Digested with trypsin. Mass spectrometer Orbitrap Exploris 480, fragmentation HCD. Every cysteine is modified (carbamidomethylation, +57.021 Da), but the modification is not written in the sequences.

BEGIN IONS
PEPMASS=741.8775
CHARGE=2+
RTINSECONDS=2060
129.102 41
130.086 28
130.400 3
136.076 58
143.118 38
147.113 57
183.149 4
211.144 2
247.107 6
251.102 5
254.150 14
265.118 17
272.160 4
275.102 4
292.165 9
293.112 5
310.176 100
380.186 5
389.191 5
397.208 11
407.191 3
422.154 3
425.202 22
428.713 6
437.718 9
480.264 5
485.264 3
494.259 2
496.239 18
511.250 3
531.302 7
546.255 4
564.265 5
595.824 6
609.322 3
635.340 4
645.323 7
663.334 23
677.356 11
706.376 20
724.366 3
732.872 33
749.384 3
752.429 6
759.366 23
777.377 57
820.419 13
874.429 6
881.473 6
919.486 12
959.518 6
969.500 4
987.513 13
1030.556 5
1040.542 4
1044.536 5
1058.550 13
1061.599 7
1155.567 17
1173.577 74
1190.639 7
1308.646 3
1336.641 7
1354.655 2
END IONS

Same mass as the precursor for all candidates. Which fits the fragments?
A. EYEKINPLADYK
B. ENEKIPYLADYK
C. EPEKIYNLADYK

Option: A; peptide: EYEKINPLADYK.

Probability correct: 99%
Annotated peaks: 129.102 (y1-H2O) | 130.086 (y1-NH3) | 136.076 (imm(Y)) | 147.113 (y1) | 183.149 (int. PL-CO) | 211.144 (int. PL) | 265.118 (a2) | 275.102 (b2-H2O) | 292.165 (y2-H2O) | 293.112 (b2) | 310.176 (y2) | 380.186 (b6-H2O^2+) | 389.191 (b6^2+) | 397.208 (int. PLAD) | 407.191 (y3-H2O) | 422.154 (b3) | 425.202 (y3) | 428.713 (b7-H2O^2+) | 437.718 (b7^2+) | 494.259 (b8^2+) | 496.239 (y4) | 531.302 (y9^2+) | 595.824 (y10^2+) | 609.322 (y5) | 635.340 (a5) | 645.323 (b5-H2O) | 663.334 (b5) | 677.356 (y11^2+) | 706.376 (y6) | 732.872 (prec-H2O^2+) | 749.384 (a6) | 759.366 (b6-H2O) | 777.377 (b6) | 820.419 (y7) | 874.429 (b7) | 959.518 (a8) | 969.500 (b8-H2O) | 987.513 (b8) | 1030.556 (a9) | 1040.542 (b9-H2O) | 1058.550 (b9) | 1061.599 (y9) | 1155.567 (b10-H2O) | 1173.577 (b10) | 1190.639 (y10) | 1308.646 (a11) | 1336.641 (b11)